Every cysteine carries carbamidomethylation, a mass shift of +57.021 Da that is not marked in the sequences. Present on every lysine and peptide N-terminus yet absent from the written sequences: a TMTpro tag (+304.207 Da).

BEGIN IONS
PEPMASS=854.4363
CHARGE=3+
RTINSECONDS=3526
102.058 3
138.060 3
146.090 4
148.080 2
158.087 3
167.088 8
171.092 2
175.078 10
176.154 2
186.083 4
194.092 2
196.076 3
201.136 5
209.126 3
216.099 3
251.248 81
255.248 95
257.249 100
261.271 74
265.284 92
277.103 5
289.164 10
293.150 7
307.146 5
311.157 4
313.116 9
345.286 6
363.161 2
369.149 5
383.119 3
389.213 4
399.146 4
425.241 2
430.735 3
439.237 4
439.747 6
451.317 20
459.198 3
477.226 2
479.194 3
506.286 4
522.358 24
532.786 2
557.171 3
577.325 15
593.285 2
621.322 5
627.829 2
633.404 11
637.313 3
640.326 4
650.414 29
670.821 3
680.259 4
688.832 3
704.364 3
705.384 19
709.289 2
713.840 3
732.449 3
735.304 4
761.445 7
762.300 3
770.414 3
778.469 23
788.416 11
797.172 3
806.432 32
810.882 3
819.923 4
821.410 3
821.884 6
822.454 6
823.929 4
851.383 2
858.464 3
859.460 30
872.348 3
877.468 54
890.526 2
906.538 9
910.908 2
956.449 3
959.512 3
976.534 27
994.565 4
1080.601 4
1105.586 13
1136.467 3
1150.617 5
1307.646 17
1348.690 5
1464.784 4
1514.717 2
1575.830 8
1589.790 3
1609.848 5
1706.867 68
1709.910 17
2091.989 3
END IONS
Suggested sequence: NSAQTAVEDSSSSSQQQAK (secure, 99%)
PTMs: only the fixed ones
Elemental formula: C91[13C]14H175N27[15N]4O42
Explained intensity: 30%
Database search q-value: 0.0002
Residues whose order the peaks leave open: N1-S2, D9-S10
Peaks accounted for: y1 (451.317), y2 (522.358), y3 (650.414), y4 (778.469), y5 (906.538), y7 (1080.601), y9^2 (627.829), b2 (506.286), b3 (577.325), b4 (705.384), b5 (806.432), b6 (877.468), b7 (976.534), b8 (1105.586), b10 (1307.646), y4-NH3 (761.445), y8-NH3 (1150.617), b5-H2O (788.416), b6-H2O (859.460), b7-NH3 (959.512)

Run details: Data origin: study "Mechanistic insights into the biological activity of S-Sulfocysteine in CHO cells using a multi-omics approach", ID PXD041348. The sample originates from Cricetulus griseus. Experimental condition: run type: fraction series; strain: CHO-K1 GS; material: cells; extract: tryptic peptides, high pH reversed-phase fraction; fraction: fraction 2. Proteins were digested with trypsin. The data come from timsTOF Pro.